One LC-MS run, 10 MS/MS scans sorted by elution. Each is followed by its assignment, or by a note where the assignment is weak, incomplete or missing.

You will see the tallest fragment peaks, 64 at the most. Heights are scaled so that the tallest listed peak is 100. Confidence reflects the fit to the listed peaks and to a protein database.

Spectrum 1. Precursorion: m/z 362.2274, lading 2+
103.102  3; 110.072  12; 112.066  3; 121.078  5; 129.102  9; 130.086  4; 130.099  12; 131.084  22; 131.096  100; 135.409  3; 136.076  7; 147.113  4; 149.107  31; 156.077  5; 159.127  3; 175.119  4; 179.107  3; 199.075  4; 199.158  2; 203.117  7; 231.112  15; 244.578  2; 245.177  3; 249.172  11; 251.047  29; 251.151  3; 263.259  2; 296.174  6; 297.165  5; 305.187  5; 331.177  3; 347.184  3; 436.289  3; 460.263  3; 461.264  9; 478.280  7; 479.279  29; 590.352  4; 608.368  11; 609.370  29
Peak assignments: no ion series assigned
First choice: no confident match
Measured neutral mass: 722.440 Da

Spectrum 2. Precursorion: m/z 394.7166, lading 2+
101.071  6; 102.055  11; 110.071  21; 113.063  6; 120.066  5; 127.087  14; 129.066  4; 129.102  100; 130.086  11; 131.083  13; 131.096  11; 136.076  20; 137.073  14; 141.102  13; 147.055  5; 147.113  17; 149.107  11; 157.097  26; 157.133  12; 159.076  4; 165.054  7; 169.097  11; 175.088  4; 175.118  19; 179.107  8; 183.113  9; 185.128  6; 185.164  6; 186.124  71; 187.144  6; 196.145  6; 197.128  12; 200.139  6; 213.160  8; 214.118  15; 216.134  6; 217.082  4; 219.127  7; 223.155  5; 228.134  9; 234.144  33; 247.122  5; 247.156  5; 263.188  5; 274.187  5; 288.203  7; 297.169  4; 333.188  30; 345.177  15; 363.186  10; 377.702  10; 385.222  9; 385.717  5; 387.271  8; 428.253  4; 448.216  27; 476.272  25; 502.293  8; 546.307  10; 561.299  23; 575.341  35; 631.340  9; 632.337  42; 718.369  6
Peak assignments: 129.102 [a2] | 157.097 [b2] | 175.118 [y1] | 200.139 [a3] | 228.134 [b3] | 333.188 [y3] | 448.216 [y4] | 561.299 [y5] | 632.337 [y6]
First choice: GVAIDGTR
Conf.: 0.85
Other contenders: none
Protein: Glucose-6-phosphate isomerase (LOC112282436, A9S1G3); Measured neutral mass: 787.419 Da

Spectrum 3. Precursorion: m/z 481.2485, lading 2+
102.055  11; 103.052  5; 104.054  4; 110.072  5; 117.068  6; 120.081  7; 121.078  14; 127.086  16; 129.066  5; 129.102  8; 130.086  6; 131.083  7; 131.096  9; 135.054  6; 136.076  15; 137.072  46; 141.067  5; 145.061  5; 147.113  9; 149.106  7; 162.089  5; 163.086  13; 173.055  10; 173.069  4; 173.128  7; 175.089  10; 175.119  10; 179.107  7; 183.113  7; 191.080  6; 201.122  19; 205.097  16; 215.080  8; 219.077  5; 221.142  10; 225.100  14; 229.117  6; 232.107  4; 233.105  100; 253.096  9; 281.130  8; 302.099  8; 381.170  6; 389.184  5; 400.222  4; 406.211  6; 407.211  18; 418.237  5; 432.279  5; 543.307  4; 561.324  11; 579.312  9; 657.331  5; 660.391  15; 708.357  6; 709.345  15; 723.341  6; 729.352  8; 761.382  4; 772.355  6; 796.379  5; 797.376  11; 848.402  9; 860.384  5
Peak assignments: 102.055 [E immonium] | 129.102 [y1-H2O] | 130.086 [y1-NH3] | 145.061 [a2] | 147.113 [y1] | 173.055 [b2] | 302.099 [b3] | 432.279 [y4] | 543.307 [y5-H2O] | 561.324 [y5] | 660.391 [y6] | 797.376 [b8-H2O]
First choice: DGEVEATLK
Conf.: 0.85
Other contenders: none
Protein: Uncharacterized protein (PHYPA_026167, A0A2K1IRZ5); Measured neutral mass: 960.482 Da

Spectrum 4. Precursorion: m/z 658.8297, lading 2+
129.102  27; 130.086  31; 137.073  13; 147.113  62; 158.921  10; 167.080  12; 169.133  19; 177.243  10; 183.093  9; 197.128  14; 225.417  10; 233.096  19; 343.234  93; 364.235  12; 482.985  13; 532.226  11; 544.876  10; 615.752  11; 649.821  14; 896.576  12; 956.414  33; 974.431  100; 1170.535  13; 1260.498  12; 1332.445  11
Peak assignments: 129.102 [y1-H2O] | 130.086 [y1-NH3] | 147.113 [y1] | 169.133 [PV-CO internal] | 197.128 [PV internal] | 233.096 [a2] | 343.234 [y3] | 649.821 [precursor-H2O²⁺] | 956.414 [b8-H2O] | 974.431 [b8] | 1170.535 [b10]
First choice: EMEELRADPVK
Conf.: 0.60
Other contenders: none
Measured neutral mass: 1315.645 Da

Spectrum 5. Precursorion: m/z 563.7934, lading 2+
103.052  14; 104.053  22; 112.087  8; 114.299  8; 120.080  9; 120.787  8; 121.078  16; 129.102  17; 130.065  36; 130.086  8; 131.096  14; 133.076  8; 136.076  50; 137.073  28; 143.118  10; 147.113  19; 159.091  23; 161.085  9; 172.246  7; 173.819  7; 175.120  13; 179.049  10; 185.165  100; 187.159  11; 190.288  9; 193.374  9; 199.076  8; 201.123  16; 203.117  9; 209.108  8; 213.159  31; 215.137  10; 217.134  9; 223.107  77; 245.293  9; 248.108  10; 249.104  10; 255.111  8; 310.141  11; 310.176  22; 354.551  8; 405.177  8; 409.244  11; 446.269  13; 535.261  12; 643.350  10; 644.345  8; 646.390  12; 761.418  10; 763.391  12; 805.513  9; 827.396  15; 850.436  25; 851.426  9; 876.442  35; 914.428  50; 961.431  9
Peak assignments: 104.053 [M immonium] | 129.102 [y1-H2O] | 130.086 [y1-NH3] | 136.076 [Y immonium] | 147.113 [y1] | 185.165 [a2] | 213.159 [b2] | 310.176 [y2] | 405.177 [LSGM[Oxidation] internal] | 409.244 [y3] | 827.396 [y7] | 850.436 [y8-CH4SO] | 914.428 [y8]
First choice: VLSGM[Oxidation]DVVYK
Conf.: 0.80
Other contenders: none
Measured neutral mass: 1125.572 Da

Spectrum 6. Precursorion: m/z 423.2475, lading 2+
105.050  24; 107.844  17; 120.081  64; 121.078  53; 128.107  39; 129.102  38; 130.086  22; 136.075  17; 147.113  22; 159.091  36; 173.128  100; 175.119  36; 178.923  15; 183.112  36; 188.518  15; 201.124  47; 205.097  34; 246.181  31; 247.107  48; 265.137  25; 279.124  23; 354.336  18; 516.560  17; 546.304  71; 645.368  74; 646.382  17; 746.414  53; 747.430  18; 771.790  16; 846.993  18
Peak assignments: 129.102 [y1-H2O] | 130.086 [y1-NH3] | 147.113 [y1] | 159.091 [W immonium] | 173.128 [a2] | 183.112 [b2-H2O] | 201.124 [b2] | 246.181 [y2] | 265.137 [y5-NH3²⁺] | 546.304 [y5] | 645.368 [y6] | 746.414 [y7]
First choice: VTVGGWVK
Conf.: 0.95
Other contenders: none
Measured neutral mass: 844.480 Da

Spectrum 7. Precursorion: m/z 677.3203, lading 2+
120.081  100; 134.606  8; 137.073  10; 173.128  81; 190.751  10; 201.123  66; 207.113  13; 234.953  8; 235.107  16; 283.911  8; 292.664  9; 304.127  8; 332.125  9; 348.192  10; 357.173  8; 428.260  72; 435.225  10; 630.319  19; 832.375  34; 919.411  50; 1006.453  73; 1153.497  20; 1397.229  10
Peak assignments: no ion series assigned
First choice: unknown
Measured neutral mass: 1352.626 Da

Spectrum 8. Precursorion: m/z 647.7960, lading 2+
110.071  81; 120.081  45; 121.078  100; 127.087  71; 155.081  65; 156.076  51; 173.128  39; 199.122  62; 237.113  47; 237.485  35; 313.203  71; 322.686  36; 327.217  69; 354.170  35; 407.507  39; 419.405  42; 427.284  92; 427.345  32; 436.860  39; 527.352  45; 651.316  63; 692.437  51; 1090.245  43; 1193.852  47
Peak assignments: no ion series assigned
First choice: no confident match
Measured neutral mass: 1293.577 Da

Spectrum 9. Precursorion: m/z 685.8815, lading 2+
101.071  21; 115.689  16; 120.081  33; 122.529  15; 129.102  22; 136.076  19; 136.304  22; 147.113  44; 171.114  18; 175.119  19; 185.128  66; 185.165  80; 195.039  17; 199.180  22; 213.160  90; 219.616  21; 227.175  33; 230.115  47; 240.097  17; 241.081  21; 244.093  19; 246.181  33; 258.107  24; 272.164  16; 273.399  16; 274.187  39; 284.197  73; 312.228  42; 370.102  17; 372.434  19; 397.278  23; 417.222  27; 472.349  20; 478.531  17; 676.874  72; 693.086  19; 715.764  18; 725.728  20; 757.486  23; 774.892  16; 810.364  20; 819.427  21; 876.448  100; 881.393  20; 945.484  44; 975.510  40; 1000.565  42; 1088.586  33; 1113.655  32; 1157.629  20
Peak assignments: 101.071 [a1] | 129.102 [y1-H2O] | 147.113 [y1] | 230.115 [a2] | 240.097 [b2-H2O] | 241.081 [b2-NH3] | 246.181 [y2] | 258.107 [b2] | 472.349 [y4] | 676.874 [precursor-H2O²⁺] | 757.486 [y7] | 881.393 [b8-H2O] | 1000.565 [y9] | 1113.655 [y10]
First choice: QEIDQAVDILVK
Conf.: 0.90
Other contenders: none
Protein: Uncharacterized protein (LOC112273997, A9TZ98); Measured neutral mass: 1369.748 Da
Probable second peptide in the scan: IAVLVGTITDDVR [z=2] - 175.119 [y1] | 185.128 [b2] | 274.187 [y2] | 284.197 [b3] | 397.278 [b4] | 876.448 [y8] | 975.510 [y9]

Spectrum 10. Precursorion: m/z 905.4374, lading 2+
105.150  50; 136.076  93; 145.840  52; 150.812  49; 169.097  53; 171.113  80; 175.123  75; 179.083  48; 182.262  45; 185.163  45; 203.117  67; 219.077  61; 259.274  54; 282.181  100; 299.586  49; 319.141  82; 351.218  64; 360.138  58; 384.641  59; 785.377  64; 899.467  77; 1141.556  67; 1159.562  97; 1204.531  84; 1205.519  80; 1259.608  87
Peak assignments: no ion series assigned
First choice: no peptide assigned
Measured neutral mass: 1808.860 Da

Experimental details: Sample from Physcomitrium patens. The study asks how loss of the plastid/mitochondrial glutathione reductase GR1 affects the moss proteome and redox balance. Wild-type background (redox sensor line) and gr1 knockout protonema were metabolically labelled with 15N and mixed, under low light or after 1 h of high light, with one label swap per light condition. Proteins were proteolysed with trypsin. The mass spectrometer used was Q Exactive, with HCD as the fragmentation method.